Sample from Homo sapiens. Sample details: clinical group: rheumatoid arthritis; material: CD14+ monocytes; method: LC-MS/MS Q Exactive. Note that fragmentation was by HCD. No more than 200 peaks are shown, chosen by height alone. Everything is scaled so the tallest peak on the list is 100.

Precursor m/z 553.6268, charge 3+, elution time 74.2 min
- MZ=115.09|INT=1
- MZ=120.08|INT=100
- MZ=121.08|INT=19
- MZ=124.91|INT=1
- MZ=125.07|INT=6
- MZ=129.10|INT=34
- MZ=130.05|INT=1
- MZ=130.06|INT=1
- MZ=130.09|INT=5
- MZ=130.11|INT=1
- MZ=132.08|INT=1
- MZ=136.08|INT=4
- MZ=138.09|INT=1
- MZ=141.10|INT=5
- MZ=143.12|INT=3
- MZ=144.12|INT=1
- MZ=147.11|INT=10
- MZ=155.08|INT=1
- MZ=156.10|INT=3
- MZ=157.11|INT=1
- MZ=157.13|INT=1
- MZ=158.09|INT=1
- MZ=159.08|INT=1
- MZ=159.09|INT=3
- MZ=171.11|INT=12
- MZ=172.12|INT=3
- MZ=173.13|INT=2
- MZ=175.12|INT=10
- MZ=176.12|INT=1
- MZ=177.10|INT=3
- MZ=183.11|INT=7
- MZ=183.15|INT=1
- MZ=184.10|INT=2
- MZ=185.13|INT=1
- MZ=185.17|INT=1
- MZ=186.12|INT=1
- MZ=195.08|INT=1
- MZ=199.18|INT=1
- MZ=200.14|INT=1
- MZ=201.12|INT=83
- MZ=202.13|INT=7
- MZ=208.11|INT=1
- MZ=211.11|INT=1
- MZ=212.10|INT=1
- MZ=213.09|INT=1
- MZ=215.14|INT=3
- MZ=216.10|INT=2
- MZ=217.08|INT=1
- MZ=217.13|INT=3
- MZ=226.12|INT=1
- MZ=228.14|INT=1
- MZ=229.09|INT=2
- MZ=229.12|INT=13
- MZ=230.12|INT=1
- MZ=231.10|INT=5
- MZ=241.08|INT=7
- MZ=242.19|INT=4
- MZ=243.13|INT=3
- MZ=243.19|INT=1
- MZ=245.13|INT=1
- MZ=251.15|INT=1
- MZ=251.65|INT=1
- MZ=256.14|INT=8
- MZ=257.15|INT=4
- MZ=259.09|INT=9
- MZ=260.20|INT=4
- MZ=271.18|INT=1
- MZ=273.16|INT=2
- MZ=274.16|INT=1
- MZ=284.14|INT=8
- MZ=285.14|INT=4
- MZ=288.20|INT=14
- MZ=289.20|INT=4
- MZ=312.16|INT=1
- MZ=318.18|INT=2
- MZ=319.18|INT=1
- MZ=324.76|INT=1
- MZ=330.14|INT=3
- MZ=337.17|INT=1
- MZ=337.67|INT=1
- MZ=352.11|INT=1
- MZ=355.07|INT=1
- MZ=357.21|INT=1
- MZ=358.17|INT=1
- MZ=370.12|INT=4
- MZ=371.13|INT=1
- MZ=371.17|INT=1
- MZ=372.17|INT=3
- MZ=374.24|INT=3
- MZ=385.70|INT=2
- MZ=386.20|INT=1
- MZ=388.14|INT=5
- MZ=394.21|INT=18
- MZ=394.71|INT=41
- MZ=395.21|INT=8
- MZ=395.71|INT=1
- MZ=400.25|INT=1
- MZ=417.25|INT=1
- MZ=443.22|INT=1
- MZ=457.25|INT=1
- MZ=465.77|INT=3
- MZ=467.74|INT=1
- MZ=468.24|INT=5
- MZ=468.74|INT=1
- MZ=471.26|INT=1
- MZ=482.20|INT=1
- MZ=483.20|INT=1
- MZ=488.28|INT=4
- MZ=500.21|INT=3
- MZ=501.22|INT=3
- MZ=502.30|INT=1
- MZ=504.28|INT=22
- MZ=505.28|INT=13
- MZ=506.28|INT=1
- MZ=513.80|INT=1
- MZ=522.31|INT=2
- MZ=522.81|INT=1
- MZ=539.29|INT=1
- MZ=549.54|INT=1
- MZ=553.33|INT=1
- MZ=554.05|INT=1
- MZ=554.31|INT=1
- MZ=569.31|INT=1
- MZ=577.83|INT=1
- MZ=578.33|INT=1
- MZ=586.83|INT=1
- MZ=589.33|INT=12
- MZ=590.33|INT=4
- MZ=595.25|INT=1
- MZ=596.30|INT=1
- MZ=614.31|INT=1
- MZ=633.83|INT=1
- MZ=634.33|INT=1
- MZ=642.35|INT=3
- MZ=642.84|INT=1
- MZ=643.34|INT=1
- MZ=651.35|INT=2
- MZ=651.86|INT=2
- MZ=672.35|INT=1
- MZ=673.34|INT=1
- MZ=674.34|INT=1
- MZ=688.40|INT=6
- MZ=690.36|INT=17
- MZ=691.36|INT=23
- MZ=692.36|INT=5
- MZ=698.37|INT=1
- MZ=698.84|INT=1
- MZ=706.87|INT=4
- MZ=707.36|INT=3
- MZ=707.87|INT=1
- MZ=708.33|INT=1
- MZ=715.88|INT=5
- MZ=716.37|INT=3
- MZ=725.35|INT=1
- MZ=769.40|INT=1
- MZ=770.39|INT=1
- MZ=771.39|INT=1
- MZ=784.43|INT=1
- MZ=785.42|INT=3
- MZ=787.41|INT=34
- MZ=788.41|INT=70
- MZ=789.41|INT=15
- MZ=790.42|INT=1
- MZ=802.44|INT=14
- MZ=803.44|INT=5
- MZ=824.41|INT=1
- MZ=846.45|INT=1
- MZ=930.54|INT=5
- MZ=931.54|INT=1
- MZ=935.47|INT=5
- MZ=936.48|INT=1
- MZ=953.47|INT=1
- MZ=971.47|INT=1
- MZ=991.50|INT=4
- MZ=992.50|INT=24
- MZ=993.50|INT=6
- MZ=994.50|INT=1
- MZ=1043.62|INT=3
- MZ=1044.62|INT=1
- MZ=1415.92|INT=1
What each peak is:
129.10	y1-H2O
130.09	y1-NH3
147.11	y1
201.12	a2
202.13	a2 M+1
211.11	b2-H2O
229.12	b2
230.12	b2 M+1
242.19	y2-H2O
260.20	y2
330.14	TNN internal
357.21	y3-NH3
370.12	EEE-H2O internal
371.13	EEE-H2O internal M+1
372.17	LEE internal
374.24	y3
388.14	EEE internal
457.25	y8-NH3^2+
465.77	y8^2+
471.26	y4-NH3
488.28	y4
501.22	LEEE internal
513.80	y9-NH3^2+
522.31	y9^2+
522.81	y9^2+ M+1
577.83	y10-H2O^2+
578.33	y10-H2O^2+ M+1
589.33	y5
590.33	y5 M+1
642.35	y11-H2O^2+
642.84	y11-NH3^2+
643.34	y11-NH3^2+ M+1
651.35	y11^2+
651.86	y11^2+ M+1
688.40	y6
706.87	y12-H2O^2+
715.88	y12^2+
716.37	y12^2+ M+1
784.43	y7-H2O
785.42	y7-NH3
802.44	y7
803.44	y7 M+1
930.54	y8
931.54	y8 M+1
971.47	b8
1043.62	y9
1044.62	y9 M+1
Ranked matches:
1. DLEEELKNVTNNLK (near certain, 99%)
Explained intensity: 30%; Backbone bonds with an ion: 11 of 13; Observed mass: 1657.859 Da; Order not shown by the fragments: D1-L2